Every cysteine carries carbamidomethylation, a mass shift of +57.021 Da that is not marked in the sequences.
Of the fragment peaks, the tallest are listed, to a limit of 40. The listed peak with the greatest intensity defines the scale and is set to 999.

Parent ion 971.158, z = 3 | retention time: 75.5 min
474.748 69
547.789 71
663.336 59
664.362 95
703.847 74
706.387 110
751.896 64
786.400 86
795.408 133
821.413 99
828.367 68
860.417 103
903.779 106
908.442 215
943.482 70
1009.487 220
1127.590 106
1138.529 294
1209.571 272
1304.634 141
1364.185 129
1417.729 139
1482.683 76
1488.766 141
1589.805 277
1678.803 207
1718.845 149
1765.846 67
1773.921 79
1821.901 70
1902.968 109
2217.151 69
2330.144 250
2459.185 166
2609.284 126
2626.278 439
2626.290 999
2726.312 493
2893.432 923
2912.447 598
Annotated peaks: 706.387 (y_7+), 821.413 (y_8+), 908.442 (y_9+), 1009.487 (y_10+), 1138.529 (y_11+), 1209.571 (y_12+), 1482.683 (y_14+), 1678.803 (y_16+), 1765.846 (y_17+), 2330.144 (y_22+), 2626.290 (y_25+), 1364.185 (y_26++), 1589.805 (b_15+), 795.408 (b_15++), 1773.921 (b_17+), 1902.968 (b_18+), 1304.634 (y_13-H2O+), 2609.284 (y_25-NH3+), 786.400 (b_15-H2O++), 943.482 (b_18-NH3++)
Potential peptides:
1. LATPAQINTHVSPVCLAETSDNFAGGLK (strong)
PTMs: only the fixed ones
Elemental formula: C126H203N35O42S
Calculated monoisotopic mass: 2910.4546 Da
Explained intensity: 50%
Observed mass: 2910.452 Da
Residues whose order the peaks leave open: L1-A2, P4-Q6, I7-V11, P13-V14, N22-K28

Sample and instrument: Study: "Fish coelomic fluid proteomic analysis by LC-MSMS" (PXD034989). Enzymatic digestion was performed using trypsin. Measurements were performed with timsTOF Pro as the instrument.